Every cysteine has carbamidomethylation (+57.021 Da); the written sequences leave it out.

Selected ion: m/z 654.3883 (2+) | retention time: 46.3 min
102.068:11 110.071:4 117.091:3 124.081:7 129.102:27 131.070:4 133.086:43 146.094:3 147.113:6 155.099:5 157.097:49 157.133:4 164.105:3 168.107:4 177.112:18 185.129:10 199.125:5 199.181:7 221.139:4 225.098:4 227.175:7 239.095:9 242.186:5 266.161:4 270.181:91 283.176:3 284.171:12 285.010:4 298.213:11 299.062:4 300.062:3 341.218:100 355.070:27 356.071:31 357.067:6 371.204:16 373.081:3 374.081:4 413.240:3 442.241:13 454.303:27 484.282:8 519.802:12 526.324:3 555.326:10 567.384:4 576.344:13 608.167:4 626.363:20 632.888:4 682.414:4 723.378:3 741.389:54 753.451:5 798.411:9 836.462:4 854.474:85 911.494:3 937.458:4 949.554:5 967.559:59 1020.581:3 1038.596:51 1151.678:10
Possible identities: {"[+43.0058]-LLALLDALASHK": "high"}
Modifications: carbamylation on the N-terminus | Error: +0.9 ppm | Share of listed intensity explained: 77% | Cleavages seen: 11 of 11 | From protein: Protein virilizer homolog (VIRMA, Q69YN4) | Species: Homo sapiens | Observed mass: 1306.762 Da | Residues the ladder does not order: none
Fragment assignments:
  110.071 immonium H
  129.102 a1
  147.113 y1
  157.097 b1
  157.133 internal LA-CO
  185.129 internal LA
  199.181 internal LL-CO
  225.098 internal SH
  227.175 internal LL
  242.186 a2
  266.161 y2-H2O
  270.181 b2
  284.171 y2
  298.213 internal LAL
  341.218 b3
  371.204 y3
  413.240 internal ALLD
  442.241 y4
  454.303 b4
  484.282 y9(2+)
  519.802 y10(2+)
  555.326 y5
  567.384 b5
  576.344 y11(2+)
  626.363 y6
  682.414 b6
  723.378 y7-H2O
  741.389 y7
  753.451 b7
  836.462 y8-H2O
  854.474 y8
  949.554 y9-H2O
  967.559 y9
  1020.581 y10-H2O
  1038.596 y10
  1151.678 y11

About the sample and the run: The material is from Homo sapiens. The sample: strain: HEK293T; material: cells; treatment: control immunoprecipitation. Digestion was done with trypsin. The data were collected using HCD fragmentation.